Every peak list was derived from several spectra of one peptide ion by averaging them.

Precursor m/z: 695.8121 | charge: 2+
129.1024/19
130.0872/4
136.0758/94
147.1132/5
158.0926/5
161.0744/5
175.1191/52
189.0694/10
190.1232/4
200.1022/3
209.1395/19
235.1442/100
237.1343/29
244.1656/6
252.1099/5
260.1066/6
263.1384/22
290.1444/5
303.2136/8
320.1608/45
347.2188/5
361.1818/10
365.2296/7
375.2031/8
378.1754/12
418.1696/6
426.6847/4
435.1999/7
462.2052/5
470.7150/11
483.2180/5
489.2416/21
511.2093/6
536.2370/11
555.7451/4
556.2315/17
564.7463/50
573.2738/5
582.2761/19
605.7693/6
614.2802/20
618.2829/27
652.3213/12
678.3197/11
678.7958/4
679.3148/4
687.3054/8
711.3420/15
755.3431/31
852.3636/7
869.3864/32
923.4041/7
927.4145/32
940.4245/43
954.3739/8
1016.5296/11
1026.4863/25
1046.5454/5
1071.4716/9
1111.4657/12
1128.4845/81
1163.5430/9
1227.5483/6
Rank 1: YVGMANHEQADR (0.99)
Formula: C57H87N19O20S
Matched intensity: 73%
Bond coverage: 11 of 11
Taxon: Escherichia coli
Order not shown by the fragments: none
Identified fragments:
* 175.1191 = y1+ +R
* 290.1444 = y2+ +D
* 361.1818 = y3+ +A
* 489.2416 = y4+ +Q
* 618.2829 = y5+ +E
* 755.3431 = y6+ +H
* 378.1754 = y6++
* 869.3864 = y7+ +N
* 435.1999 = y7++
* 940.4245 = y8+ +A
* 470.7150 = y8++
* 1071.4716 = y9+ +M
* 536.2370 = y9++
* 1128.4845 = y10+ +G
* 564.7463 = y10++
* 1227.5483 = y11+ +V
* 614.2802 = y11++
* 263.1384 = b2+ +YV
* 320.1608 = b3+ +G
* 158.0926 = y1-NH3+
* 852.3636 = y7-NH3+
* 426.6847 = y7-NH3++
* 923.4041 = y8-NH3+
* 462.2052 = y8-NH3++
* 1111.4657 = y10-NH3+
* 555.7451 = y10-H2O++
* 556.2315 = y10-NH3++
* 605.7693 = y11-NH3++
* 235.1442 = a2+
* 687.3054 = prec-NH3++
* 161.0744 = int. GM-CO
* 189.0694 = int. GM
* 200.1022 = int. QA
* 252.1099 = int. NH
* 260.1066 = int. GMA
* 136.0758 = Imm-Y

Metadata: Organism(s): Escherichia coli. Fragmentation was done with HCD.